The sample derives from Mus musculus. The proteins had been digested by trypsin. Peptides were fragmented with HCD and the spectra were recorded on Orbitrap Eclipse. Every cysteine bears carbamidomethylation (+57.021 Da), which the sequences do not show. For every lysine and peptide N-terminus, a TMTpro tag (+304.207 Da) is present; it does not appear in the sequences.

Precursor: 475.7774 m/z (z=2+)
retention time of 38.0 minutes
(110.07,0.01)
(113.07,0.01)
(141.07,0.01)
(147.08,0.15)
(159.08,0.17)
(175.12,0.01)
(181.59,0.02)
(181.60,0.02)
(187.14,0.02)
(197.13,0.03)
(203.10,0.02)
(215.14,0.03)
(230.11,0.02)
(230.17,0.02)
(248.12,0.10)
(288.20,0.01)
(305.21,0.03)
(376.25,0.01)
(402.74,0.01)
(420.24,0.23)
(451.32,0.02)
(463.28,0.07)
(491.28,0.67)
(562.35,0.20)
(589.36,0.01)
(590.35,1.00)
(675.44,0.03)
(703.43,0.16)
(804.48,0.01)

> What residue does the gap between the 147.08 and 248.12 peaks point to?
Difference 101.04, in line with threonine (T) (residue mass 101.05).

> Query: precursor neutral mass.
Using (m/z − 1.00728) × 2, the mass is 949.540 Da.

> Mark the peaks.
y2+ +GA 147.08, y3+ +T 248.12, b1+ +D 420.24, b2+ +A 491.28, b3+ +V 590.35, b4+ +I 703.43, b5+ +T 804.48, y3-H2O+ 230.11, a2+ 463.28, a3+ 562.35, a4+ 675.44, int(TG-H2O) 141.07, int(TG) 159.08, int(IT-CO) 187.14, int(IT-H2O) 197.13, int(IT) 215.14, cleaved tag 305.21

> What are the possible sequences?
* DAVITGA (confidence 95%)

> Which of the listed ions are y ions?
y2 and y3.

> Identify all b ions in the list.
b1, b2, b3, b4 and b5.

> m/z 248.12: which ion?
m/z 248.12 is labelled y3+, which refers to the last 3 residues (TGA), charge 1+.